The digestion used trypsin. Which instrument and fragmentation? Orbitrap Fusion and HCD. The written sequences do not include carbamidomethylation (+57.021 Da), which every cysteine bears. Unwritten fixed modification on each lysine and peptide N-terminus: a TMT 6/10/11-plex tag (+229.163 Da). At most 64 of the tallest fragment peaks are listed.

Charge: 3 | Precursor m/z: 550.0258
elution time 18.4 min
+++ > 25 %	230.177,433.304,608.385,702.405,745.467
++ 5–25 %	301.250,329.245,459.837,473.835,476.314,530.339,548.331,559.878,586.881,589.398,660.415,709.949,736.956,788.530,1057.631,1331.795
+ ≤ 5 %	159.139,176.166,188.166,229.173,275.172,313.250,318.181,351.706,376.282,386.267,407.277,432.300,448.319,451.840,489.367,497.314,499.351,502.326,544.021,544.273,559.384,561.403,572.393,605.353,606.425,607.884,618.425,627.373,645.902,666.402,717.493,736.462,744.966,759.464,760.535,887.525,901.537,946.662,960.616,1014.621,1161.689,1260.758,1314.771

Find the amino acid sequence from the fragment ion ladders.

The 3+ precursor at m/z 550.0258 corresponds to a neutral mass of 1647.056 Da.

From a start of water plus a proton (19.018), the y ions read from the C-terminal end:
y1 376.282: +357.264 = K(+229.16)
y2 433.304: +57.022 = G
y3 548.331: +115.027 = tentatively D
y4 605.353: +57.022 = G
y5 702.405: +97.052 = P
Between the last y ion and the whole peptide (MH+): 945.66 = an unassigned stretch

Beginning at a proton (1.007), read the b ions from the N-terminus:
b1 329.245: +328.238 = V with the terminal +229.16
b2 476.314: +147.069 = F
b3 589.398: +113.084 = L/I
b4 946.662: +357.264 = K(+229.16)

Sequence with mass gaps: VFLKPG<115.027>GK. L = Leu or Ile.

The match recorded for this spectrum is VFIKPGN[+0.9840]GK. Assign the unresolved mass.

The gap of 115.027 is N[+0.9840], calculated 115.027.
The whole peptide comes to 1647.033 Da, against 1647.056 measured.

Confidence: almost certain
Annotation:
- 301.25: a1
- 329.25: b1
- 351.71: y5++
- 376.28: y1
- 433.30: y2
- 448.32: a2
- 473.84: b4++
- 476.31: b2
- 530.34: y6++
- 544.02: precursor-H2O+++
- 548.33: y3
- 561.40: a3
- 586.88: y7++
- 589.40: b3
- 605.35: y4
- 608.39: b7++
- 618.43: int. FIK
- 627.37: int. KPGN[+0.9840]
- 660.42: y8++
- 702.41: y5
- 946.66: b4